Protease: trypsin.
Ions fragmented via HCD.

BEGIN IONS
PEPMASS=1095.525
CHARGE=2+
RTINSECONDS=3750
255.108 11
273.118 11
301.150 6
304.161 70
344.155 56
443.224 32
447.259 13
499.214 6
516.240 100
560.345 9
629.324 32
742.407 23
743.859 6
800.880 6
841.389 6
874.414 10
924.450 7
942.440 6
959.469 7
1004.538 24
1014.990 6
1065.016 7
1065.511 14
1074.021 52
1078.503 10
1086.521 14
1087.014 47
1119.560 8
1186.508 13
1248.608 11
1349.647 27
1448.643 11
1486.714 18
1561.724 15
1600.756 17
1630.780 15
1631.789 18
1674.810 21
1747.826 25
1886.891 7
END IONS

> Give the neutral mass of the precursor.
Computed: 2189.035 Da. Method: (m/z − 1.00728) × 2.

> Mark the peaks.
304.161 (y2), 516.240 (y4), 629.324 (y5), 742.407 (y6), 1004.538 (y8), 1119.560 (y9), 1248.608 (y10), 1349.647 (y11), 1486.714 (y12), 743.859 (y12^2), 1600.756 (y13), 800.880 (y13^2), 1747.826 (y14), 874.414 (y14^2), 959.469 (y16^2), 273.118 (b2), 344.155 (b3), 443.224 (b4), 841.389 (b7), 942.440 (b8), 1186.508 (b10), 1448.643 (b12), 1561.724 (b13), 1674.810 (b14), 1886.891 (b16), 499.214 (y4-NH3), 1014.990 (y17-NH3^2), 255.108 (b2-H2O), 1086.521 (prec-H2O^2), 1087.014 (prec-NH3^2)

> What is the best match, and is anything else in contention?
[+43.0058]-TQAVFNHTEDYVLLPDER - confident, 99%

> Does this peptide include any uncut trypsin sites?
There are none.

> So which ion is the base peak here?
m/z 516.240 is due to y4, that is, the last 4 residues (PDER), charge 1+.

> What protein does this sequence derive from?
Cleavage stimulation factor subunit 1 (CSTF1, Q05048), residues 357 to 374.

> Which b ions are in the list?
b2, b3, b4, b7, b8, b10, b12, b13, b14 and b16.